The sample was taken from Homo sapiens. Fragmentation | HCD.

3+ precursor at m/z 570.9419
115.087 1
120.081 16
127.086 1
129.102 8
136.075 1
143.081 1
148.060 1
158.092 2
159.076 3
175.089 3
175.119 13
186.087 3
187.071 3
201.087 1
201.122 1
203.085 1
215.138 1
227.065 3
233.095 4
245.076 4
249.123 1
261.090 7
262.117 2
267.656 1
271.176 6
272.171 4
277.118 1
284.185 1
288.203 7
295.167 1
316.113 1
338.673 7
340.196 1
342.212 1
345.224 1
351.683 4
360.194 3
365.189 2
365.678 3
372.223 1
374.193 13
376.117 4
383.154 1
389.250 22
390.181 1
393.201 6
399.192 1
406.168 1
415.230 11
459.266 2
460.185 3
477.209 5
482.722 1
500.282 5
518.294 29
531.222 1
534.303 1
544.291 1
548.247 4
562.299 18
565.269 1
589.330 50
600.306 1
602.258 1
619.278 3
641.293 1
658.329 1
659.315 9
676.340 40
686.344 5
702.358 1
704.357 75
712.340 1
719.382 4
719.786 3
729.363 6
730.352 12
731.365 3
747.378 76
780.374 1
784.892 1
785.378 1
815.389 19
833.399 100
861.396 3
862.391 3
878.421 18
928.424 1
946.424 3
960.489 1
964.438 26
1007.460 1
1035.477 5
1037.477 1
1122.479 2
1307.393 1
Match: KAASGFNAMEDAQ(deam)TLR
Confidence in the match: firm
PTMs: deamidation on Q13
Molecular formula: C71H115N21O26S
Calculated mass: 1709.8043 Da
Share of listed intensity explained: 89%
Bonds covered: 12 of 15
Species: Homo sapiens
Neutral mass: 1709.804 Da
Residues whose order the peaks leave open: K1-A3, S4-G5
Peak assignments: 115.087 (int AA-CO); 120.081 (imm F); 127.086 (b3-H2O++); 143.081 (int AA); 158.092 (y1-NH3); 159.076 (int AS); 175.089 (int AM-CO); 175.119 (y1); 186.087 (int NA); 187.071 (int DA); 201.087 (int AQ(deam)); 203.085 (int AM); 215.138 (int TL); 227.065 (int ED-H2O); 233.095 (int ME-CO); 245.076 (int ED); 261.090 (int ME); 262.117 (int FN); 271.176 (b3); 288.203 (y2); 295.167 (y5++); 316.113 (int EDA); 338.673 (b7++); 340.196 (b4-H2O); 365.189 (b8-H2O++); 365.678 (b8-NH3++); 372.223 (y3-NH3); 374.193 (b8++); 376.117 (int MED); 389.250 (y3); 415.230 (b5); 482.722 (y8++); 500.282 (y4-H2O); 518.294 (y4); 534.303 (a6); 544.291 (b6-H2O); 562.299 (b6); 565.269 (p-NH3+++); 589.330 (y5); 658.329 (b7-H2O); 659.315 (b7-NH3); 676.340 (b7); 686.344 (y6-H2O); 704.357 (y6); 719.382 (a8); 729.363 (b8-H2O); 730.352 (b8-NH3); 747.378 (b8); 815.389 (y7-H2O); 833.399 (y7); 861.396 (b9-NH3); 878.421 (b9); 946.424 (y8-H2O); 964.438 (y8); 1007.460 (b10); 1035.477 (y9); 1122.479 (b11)